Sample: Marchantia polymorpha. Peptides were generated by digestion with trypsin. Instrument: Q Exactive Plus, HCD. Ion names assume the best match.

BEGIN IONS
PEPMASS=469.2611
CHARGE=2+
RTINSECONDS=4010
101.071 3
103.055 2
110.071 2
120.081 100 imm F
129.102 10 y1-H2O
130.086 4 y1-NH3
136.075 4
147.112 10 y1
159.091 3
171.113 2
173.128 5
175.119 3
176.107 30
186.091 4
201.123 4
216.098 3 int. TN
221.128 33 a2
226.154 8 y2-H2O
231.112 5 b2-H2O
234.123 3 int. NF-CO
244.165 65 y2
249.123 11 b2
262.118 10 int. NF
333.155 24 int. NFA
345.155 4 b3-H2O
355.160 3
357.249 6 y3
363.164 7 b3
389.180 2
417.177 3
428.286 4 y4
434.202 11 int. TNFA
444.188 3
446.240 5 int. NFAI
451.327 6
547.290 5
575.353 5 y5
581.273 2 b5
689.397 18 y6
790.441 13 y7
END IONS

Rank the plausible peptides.
#1 FTNFAIPK: 99%

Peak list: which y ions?
y1, y2, y3, y4, y5, y6 and y7.